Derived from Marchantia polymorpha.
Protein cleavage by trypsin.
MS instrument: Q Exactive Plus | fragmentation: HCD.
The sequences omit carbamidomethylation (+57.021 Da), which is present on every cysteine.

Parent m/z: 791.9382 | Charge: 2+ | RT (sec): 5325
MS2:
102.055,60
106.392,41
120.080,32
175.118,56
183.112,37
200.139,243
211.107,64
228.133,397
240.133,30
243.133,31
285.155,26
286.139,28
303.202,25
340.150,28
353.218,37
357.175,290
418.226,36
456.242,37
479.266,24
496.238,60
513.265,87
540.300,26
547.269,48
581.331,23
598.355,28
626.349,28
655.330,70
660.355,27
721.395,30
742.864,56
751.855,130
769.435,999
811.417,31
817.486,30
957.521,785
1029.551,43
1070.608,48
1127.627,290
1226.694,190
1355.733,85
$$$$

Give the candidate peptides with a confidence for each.
NLEVGIPSLLEDGVK (prob. 0.99)

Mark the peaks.
102.055  imm E
200.139  a2
211.107  b2-NH3
228.133  b2
243.133  int LE
286.139  int EVG
303.202  y3
340.150  b3-NH3
357.175  b3
418.226  y4
456.242  b4
479.266  y9++
496.238  b5-NH3
513.265  b5
540.300  int PSLLE
547.269  y5
598.355  a6
626.349  b6
655.330  int PSLLED
660.355  y6
957.521  y9
1070.608  y10
1127.627  y11
1226.694  y12
1355.733  y13

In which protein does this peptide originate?
Carboxypeptidase (AXG93_1040s1480, A0A176VF02), residues 395 to 409.